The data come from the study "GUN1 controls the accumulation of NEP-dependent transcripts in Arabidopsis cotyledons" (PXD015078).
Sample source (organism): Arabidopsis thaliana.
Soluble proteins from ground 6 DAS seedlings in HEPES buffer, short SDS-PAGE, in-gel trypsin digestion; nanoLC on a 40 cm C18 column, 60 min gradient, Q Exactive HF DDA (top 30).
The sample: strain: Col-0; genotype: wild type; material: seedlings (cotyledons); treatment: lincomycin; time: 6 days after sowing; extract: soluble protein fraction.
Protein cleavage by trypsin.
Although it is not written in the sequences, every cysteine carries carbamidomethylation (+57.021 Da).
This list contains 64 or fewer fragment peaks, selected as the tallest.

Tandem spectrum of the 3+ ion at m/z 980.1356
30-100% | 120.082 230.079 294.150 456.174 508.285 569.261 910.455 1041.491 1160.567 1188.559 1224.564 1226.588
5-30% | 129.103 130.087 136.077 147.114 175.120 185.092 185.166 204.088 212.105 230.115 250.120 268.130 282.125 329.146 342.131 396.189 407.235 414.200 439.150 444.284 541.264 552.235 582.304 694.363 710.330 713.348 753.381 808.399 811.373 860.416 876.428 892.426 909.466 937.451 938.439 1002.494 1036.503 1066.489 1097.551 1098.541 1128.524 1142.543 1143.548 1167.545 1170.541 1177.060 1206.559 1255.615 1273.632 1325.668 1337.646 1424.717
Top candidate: DNVPFHTVMFPSTQLGTEENWTLM(ox)K (confidence 0.99)
Modified residues: oxidation on M24; Chemical formula: C131H196N32O41S2; Precursor mass error: +5.9 ppm; Observed mass: 2937.385 Da
Matched peaks: 120.08 is imm. F, 129.10 is y1-H2O, 130.09 is y1-NH3, 147.11 is y1, 185.09 is int PS, 212.11 is int TQ-H2O, 230.08 is b2, 230.12 is int TQ, 294.15 is y2, 329.15 is b3, 396.19 is y6-NH3²⁺, 407.24 is y3, 414.20 is int PSTQ, 444.28 is y4-CH4SO, 508.29 is y4, 582.30 is int PFHTV, 694.36 is y5, 710.33 is b6, 713.35 is int PFHTVM, 808.40 is y6, 811.37 is b7, 892.43 is b8-H2O, 910.46 is b8, 937.45 is y7, 1002.49 is y8-CH4SO, 1041.49 is b9, 1066.49 is y8, 1160.57 is a10, 1167.55 is y9, 1170.54 is b10-H2O, 1188.56 is b10, 1206.56 is y10-H2O, 1224.56 is y10, 1337.65 is y11